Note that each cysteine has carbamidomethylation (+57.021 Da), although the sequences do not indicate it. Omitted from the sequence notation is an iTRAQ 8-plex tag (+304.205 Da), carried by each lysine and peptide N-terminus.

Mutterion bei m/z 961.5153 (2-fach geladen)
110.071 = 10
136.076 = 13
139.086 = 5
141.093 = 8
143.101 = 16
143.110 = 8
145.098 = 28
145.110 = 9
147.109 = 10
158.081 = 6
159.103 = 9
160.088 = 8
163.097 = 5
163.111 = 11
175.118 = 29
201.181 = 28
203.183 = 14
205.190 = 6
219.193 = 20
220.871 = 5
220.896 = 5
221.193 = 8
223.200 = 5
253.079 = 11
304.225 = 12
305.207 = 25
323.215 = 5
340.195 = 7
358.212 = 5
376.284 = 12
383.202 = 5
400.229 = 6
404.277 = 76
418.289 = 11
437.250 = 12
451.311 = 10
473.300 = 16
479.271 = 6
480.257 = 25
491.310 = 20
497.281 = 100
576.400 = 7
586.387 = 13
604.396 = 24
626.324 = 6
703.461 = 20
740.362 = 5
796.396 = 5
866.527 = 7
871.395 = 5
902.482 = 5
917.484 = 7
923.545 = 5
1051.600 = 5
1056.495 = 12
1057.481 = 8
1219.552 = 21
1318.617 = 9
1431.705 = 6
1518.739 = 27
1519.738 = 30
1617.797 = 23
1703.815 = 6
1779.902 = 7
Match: VSLVYGQMNEPPGAR (90%)
Mods: only the fixed ones
Chemical formula: C77[13C]7H136N23[15N]O25S
Matched intensity: 56%
Backbone bonds with an ion: 12 of 14
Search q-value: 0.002
Fragment annotation: 136.076: imm(Y), 175.118: y1, 376.284: a1, 383.202: y4-NH3, 400.229: y4, 404.277: b1, 473.300: b2-H2O, 480.257: y5-NH3, 491.310: b2, 497.281: y5, 576.400: a3, 586.387: b3-H2O, 604.396: b3, 626.324: y6, 703.461: b4, 740.362: y7, 866.527: b5, 871.395: y8, 923.545: b6, 1051.600: b7, 1056.495: y10, 1219.552: y11, 1318.617: y12, 1431.705: y13, 1518.739: y14, 1519.738: y14 M+1

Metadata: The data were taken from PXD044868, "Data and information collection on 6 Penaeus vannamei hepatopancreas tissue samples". Material from Penaeus vannamei was analysed. Digestion was done with trypsin. What were the spectra measured on? Q Exactive HF.